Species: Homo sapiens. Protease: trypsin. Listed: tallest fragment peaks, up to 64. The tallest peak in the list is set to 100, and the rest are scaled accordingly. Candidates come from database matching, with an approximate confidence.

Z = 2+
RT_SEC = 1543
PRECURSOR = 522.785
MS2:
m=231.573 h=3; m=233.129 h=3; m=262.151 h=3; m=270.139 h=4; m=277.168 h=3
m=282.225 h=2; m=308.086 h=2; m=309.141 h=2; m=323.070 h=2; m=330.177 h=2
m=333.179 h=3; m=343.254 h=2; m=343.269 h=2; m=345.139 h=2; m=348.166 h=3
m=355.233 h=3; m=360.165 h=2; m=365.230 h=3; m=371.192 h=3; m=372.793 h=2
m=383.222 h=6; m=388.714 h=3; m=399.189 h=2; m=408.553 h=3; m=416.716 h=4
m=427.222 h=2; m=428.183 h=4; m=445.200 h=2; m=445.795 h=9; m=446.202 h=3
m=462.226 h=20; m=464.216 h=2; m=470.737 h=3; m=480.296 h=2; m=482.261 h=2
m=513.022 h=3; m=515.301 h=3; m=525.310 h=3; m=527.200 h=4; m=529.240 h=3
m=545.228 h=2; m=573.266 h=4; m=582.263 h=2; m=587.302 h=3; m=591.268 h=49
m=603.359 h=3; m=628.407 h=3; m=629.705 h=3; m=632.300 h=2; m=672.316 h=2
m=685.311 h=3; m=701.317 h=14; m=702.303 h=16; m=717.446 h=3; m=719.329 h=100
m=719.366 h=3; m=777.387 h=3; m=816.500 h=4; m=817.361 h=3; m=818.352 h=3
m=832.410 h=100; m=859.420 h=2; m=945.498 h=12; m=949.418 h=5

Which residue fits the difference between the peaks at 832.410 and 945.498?
Gap of 113.088 observed, consistent with residue mass 113.084 for leucine or isoleucine (L/I).

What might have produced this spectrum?
VLLQEEGTR (confidence 0.99)

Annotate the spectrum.
333.18 = y3 | 462.23 = y4 | 591.27 = y5 | 719.33 = y6 | 360.17 = y6^2 | 832.41 = y7 | 416.72 = y7^2 | 945.50 = y8 | 445.20 = y4-NH3 | 573.27 = y5-H2O | 701.32 = y6-H2O | 702.30 = y6-NH3 | 355.23 = int. LLQ | 371.19 = int. LQE

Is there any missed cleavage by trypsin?
No missed cleavages.